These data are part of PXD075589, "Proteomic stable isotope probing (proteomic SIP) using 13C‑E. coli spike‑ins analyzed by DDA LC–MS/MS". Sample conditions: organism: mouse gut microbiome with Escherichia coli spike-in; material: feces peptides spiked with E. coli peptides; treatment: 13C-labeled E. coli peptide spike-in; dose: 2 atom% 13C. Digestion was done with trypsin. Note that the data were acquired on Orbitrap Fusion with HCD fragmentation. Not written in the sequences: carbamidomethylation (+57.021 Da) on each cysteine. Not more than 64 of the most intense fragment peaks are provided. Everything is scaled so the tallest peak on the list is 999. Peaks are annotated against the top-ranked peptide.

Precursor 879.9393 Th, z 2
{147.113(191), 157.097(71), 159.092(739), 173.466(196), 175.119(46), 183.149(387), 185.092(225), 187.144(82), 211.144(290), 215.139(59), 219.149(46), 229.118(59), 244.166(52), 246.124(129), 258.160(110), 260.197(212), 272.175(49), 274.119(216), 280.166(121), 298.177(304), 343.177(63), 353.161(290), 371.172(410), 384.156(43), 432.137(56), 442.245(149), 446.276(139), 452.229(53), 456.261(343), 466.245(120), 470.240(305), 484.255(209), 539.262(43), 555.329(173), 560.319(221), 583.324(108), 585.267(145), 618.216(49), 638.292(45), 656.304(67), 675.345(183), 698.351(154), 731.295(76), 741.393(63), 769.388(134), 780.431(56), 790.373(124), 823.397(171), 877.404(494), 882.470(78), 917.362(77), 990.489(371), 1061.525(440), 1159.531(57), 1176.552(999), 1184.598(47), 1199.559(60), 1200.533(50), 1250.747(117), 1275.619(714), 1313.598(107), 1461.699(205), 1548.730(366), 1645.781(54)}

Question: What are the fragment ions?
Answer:
m/z 147.113: y1
m/z 260.197: y2
m/z 446.276: y3
m/z 560.319: y4
m/z 675.345: y5
m/z 790.373: y6
m/z 877.404: y7
m/z 990.489: y8
m/z 1061.525: y9
m/z 1176.552: y10
m/z 1275.619: y11
m/z 1461.699: y12
m/z 1548.730: y13
m/z 1645.781: y14
m/z 823.397: y14(2+)
m/z 211.144: b2
m/z 298.177: b3
m/z 484.255: b4
m/z 583.324: b5
m/z 698.351: b6
m/z 769.388: b7
m/z 882.470: b8
m/z 1199.559: b11
m/z 1313.598: b12
m/z 1159.531: y10-NH3
m/z 280.166: b3-H2O
m/z 466.245: b4-H2O
m/z 183.149: a2
m/z 456.261: a4
m/z 555.329: a5
m/z 741.393: a7
m/z 157.097: internal-PS-CO
m/z 185.092: internal-PS
m/z 246.124: internal-SW-CO
m/z 274.119: internal-SW
m/z 353.161: internal-PSW-H2O
m/z 371.172: internal-PSW
m/z 432.137: internal-SDDN
m/z 470.240: internal-PSWV
m/z 585.267: internal-PSWVD
m/z 656.304: internal-PSWVDA
m/z 159.092: immonium W

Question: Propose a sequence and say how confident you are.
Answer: LPSWVDALSDDNWLK
Match confidence: very high, 99%

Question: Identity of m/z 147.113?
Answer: What appears at m/z 147.113 is y1, namely the last residue (K), charge 1+.

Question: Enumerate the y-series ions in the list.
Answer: y1, y2, y3, y4, y5, y6, y7, y8, y9, y10, y11, y12, y13 and y14.

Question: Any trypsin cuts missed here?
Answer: Missed cleavages: none.